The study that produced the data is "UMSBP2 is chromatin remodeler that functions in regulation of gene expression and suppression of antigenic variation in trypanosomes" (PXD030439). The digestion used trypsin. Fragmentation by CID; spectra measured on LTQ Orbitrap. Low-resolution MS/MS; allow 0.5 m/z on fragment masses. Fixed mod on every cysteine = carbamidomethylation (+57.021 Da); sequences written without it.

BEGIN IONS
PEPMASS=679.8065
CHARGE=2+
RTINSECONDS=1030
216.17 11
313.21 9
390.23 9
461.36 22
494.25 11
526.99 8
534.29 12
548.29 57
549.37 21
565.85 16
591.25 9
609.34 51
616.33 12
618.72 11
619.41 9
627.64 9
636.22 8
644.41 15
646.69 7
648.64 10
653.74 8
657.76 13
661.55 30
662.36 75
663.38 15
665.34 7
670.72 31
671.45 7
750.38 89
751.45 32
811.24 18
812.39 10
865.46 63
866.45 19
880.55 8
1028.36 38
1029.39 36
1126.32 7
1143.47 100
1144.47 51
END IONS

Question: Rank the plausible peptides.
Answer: SKDYDAMSANTR [99%]

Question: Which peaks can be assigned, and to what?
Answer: {"1143.47": "y10", "750.38": "y7", "662.36": "y6-NH3 or b6-H2O", "865.46": "y8", "548.29": "y5", "1144.47": "y10 isotope", "609.34": "b5", "1028.36": "y9", "751.45": "y7 isotope", "670.72": "precursor-H2O^2+", "461.36": "y4", "549.37": "y5 isotope", "866.45": "y8 isotope", "811.24": "b7", "494.25": "b4", "216.17": "b2", "812.39": "b7 isotope", "313.21": "b3-H2O", "390.23": "y3", "591.25": "b5-H2O", "880.55": "b8-H2O", "636.22": "y11^2+"}

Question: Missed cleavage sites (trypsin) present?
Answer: Uncut after K2; total 1.

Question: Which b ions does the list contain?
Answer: b2, b4, b5 and b7.